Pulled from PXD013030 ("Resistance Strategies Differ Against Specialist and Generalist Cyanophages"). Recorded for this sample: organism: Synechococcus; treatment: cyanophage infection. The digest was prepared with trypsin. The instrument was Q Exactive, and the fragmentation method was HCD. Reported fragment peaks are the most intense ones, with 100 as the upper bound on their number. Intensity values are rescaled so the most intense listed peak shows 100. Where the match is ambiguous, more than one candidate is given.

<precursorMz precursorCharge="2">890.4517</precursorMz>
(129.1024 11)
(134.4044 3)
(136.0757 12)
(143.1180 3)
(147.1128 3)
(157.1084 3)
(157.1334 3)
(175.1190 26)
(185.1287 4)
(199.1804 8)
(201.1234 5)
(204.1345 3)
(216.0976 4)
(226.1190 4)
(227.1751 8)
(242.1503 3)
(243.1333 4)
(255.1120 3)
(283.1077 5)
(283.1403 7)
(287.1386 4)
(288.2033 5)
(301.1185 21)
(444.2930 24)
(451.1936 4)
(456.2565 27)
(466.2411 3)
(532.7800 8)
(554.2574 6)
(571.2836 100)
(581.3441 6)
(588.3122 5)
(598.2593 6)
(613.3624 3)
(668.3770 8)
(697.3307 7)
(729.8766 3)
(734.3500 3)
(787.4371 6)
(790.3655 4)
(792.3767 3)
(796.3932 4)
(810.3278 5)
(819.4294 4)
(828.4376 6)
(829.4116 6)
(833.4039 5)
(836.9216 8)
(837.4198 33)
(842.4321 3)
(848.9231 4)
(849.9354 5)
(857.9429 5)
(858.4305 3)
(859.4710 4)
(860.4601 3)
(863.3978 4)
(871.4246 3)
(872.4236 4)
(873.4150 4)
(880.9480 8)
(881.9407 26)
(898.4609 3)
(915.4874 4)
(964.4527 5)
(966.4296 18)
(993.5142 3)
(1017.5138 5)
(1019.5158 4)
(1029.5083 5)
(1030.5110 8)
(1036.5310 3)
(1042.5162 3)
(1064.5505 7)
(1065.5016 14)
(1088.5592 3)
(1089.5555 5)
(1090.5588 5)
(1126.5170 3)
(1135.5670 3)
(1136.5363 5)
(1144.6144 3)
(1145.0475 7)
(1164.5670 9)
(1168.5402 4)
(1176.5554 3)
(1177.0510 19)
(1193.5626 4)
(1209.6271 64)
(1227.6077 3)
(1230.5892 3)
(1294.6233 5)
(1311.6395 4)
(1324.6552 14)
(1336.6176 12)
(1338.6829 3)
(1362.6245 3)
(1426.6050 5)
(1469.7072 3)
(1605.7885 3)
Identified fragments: 175.1190 [y1+] | 444.2930 [y4+] | 1209.6271 [y10+] | 1324.6552 [y11+] | 456.2565 [b4+] | 571.2836 [b5+] | 796.3932 [b7+] | 1336.6176 [b11+] | 1605.7885 [b14+] | 157.1084 [y1-H2O+] | 554.2574 [b5-NH3+] | 881.9407 [prec-NH3++] | 136.0757 [imm Y]
Leading candidate: RAIDDPQYVYDAVVR - 0.85; alternatively something else - 0.15
PTMs: none; Molecular formula: C79H122N22O25; Calculated monoisotopic mass: 1778.8951 Da; Error: -3.5 ppm; Order not fixed by the main ion series: R1-D4, P6-Q7, Y8-D11, A12-V14